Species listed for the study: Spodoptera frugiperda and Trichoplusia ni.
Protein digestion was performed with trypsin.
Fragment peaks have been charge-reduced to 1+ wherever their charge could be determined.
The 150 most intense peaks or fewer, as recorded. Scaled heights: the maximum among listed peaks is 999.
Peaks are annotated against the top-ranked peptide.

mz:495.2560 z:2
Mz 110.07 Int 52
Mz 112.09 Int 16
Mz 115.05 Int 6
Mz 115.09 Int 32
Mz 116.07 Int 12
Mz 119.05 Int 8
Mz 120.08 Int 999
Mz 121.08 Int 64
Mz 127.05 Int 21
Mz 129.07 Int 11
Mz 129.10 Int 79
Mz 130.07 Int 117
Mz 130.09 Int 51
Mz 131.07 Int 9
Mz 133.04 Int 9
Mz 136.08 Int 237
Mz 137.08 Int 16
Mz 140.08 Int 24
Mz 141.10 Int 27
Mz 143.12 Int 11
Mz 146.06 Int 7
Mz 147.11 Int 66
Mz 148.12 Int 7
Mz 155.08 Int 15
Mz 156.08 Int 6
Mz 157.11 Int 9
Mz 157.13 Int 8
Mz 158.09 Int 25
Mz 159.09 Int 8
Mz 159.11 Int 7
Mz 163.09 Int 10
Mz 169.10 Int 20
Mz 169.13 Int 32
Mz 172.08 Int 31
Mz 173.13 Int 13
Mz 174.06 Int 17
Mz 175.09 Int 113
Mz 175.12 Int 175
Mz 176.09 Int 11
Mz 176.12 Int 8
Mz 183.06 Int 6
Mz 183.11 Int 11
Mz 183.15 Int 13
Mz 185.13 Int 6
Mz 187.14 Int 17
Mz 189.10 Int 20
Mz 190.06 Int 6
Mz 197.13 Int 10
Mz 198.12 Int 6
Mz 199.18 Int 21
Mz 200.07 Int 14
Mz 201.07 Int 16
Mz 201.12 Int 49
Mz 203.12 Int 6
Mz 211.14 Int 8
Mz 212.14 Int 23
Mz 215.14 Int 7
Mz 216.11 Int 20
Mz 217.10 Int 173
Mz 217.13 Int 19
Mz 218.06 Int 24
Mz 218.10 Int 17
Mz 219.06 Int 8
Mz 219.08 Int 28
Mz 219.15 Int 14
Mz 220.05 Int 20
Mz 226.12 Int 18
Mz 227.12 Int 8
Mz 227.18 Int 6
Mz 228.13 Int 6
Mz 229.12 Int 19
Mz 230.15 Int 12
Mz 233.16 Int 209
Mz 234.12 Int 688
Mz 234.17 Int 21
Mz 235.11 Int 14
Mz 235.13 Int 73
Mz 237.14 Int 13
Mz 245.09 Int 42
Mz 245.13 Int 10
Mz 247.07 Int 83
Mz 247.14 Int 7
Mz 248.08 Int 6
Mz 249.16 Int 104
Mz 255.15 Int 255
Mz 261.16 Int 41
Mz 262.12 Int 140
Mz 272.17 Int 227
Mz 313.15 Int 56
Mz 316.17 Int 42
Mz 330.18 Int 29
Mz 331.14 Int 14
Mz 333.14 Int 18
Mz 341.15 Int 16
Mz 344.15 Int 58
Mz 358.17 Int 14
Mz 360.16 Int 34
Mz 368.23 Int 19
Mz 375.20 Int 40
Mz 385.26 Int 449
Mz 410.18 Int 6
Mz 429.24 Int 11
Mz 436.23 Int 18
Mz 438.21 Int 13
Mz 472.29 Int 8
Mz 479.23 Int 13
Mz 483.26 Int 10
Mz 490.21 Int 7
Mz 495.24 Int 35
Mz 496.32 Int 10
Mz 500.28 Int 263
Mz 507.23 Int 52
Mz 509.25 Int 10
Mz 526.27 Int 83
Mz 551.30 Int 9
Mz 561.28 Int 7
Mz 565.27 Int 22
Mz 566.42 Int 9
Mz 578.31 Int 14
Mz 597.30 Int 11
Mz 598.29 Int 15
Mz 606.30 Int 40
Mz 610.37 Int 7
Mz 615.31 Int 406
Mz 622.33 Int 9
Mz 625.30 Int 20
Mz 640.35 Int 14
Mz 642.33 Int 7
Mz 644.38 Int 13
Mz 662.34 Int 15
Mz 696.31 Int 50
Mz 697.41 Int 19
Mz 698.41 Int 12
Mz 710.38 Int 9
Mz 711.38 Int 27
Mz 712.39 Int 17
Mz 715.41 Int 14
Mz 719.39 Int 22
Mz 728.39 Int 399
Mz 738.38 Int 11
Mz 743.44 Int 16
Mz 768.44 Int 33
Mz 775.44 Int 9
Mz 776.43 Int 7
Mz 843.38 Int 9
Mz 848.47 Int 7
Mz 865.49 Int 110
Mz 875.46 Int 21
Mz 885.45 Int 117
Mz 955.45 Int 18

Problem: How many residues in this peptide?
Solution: Length: 8 residues.

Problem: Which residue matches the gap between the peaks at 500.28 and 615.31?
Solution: Gap: 115.03 | Match: aspartate (D) | Residue mass: 115.03

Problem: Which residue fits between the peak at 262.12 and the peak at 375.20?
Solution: Between the peaks lies a gap of 113.08, matching leucine or isoleucine (L/I), for which the residue mass is 113.08.

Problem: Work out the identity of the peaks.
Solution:
  175.12 y1 +R
  272.17 y2 +P
  385.26 y3 +I
  500.28 y4 +D
  615.31 y5 +D
  728.39 y6 +I
  875.46 y7 +F
  262.12 b2 +NF
  375.20 b3 +I
  157.11 y1-H2O
  158.09 y1-NH3
  255.15 y2-NH3
  368.23 y3-NH3
  483.26 y4-NH3
  597.30 y5-H2O
  598.29 y5-NH3
  710.38 y6-H2O
  245.09 b2-NH3
  358.17 b3-NH3
  234.12 a2
  183.15 int(IP-CO)
  201.12 int(ID-CO)
  211.14 int(IP)
  229.12 int(ID)
  233.16 int(FI-CO)
  261.16 int(FI)
  344.15 int(IDD)
  112.09 imm. R-NH3
  120.08 imm. F
  121.08 imm. F iso1
  176.12 y1 iso1
  234.17 int(FI-CO) iso1
  235.13 a2 iso1

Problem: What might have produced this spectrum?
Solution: NFIDDIPR 99%

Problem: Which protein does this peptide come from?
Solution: SFRICE_000780 (SFRICE_000780, A0A2H1WTZ4, Spodoptera frugiperda), residues 113 to 120; number of other genes with the same peptide: 1.

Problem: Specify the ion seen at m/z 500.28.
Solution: m/z 500.28 is due to y4, that is, the last 4 residues (DIPR), charge 1+.

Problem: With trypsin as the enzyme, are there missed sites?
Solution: Zero missed sites.

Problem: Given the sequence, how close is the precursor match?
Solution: Against the calculated m/z of 495.2562, the error is -0.4 ppm.